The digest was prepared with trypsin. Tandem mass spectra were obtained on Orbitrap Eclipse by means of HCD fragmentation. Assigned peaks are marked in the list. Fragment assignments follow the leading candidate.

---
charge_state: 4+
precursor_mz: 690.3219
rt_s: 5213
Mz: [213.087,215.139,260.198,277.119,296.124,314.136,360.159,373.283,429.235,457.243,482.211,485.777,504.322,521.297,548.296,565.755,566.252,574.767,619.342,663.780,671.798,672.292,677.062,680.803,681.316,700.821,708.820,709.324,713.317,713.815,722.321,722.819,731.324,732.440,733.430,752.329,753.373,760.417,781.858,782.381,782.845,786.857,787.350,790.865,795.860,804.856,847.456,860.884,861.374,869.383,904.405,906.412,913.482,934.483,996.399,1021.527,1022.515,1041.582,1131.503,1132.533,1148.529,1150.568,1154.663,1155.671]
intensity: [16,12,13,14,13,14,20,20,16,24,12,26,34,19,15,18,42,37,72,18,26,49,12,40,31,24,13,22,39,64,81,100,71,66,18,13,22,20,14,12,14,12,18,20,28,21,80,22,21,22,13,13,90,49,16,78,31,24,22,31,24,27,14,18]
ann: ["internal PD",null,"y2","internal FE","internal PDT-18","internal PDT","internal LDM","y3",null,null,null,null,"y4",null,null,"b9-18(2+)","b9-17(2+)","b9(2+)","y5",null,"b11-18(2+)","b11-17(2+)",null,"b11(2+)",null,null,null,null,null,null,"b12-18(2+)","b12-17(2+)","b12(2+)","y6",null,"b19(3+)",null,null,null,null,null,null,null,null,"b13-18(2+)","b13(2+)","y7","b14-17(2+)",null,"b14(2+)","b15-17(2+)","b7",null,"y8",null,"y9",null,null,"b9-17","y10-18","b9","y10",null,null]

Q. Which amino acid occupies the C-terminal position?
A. Lysine, K.

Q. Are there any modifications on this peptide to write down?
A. No, none to report.

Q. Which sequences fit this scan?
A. QFEHLNHQNPDTFESSDLDMLIK - firm, 99%

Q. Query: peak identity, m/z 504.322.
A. That's y4 at m/z 504.322, in other words the last 4 residues (MLIK), charge 1+.